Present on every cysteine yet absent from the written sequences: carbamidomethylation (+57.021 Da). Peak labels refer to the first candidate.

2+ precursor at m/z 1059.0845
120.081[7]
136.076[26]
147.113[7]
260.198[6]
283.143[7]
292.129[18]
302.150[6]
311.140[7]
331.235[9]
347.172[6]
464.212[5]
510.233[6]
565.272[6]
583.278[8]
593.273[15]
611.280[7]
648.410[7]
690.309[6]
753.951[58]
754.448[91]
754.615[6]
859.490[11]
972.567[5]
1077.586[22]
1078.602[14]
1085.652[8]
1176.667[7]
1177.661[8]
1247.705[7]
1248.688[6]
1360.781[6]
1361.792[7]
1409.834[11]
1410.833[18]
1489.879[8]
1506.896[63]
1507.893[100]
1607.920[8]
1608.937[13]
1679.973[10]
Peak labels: 120.081 (imm. F), 136.076 (imm. Y), 147.113 (y1), 260.198 (y2), 283.143 (YF-CO internal), 292.129 (b3), 311.140 (YF internal), 331.235 (y3), 510.233 (b5), 593.273 (b6-H2O), 611.280 (b6), 648.410 (PPVQLI internal), 753.951 (y14^2), 754.448 (y14^2 isotope), 859.490 (y8), 972.567 (y9), 1085.652 (y10), 1409.834 (y13), 1410.833 (y13 isotope), 1489.879 (y14-NH3), 1506.896 (y14), 1507.893 (y14 isotope), 1607.920 (y15)
Best candidate: GAYFATPPVQLINSLDVALK
Match confidence: very strong, 99%
Modifications: none
Precursor mass error: -1.1 ppm
Bonds covered: 10 of 19
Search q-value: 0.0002
Neutral mass: 2116.154 Da
Order taken from the database: G1-Y3, F4-A5, P8-Q10, N13-V17

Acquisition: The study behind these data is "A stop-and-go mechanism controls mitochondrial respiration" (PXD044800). Sample source (organism): Saccharomyces cerevisiae. Mitochondria solubilised in digitonin for blue-native PAGE slices, or in Laemmli buffer for SDS-PAGE sections; in-gel tryptic digestion; nano-LC C18 reversed phase; Orbitrap Exploris 480, positive mode, data-dependent HCD MS/MS, label-free. Experimental condition: material: mitochondria. Digestion was done with trypsin. Spectrometer: Orbitrap Exploris 480.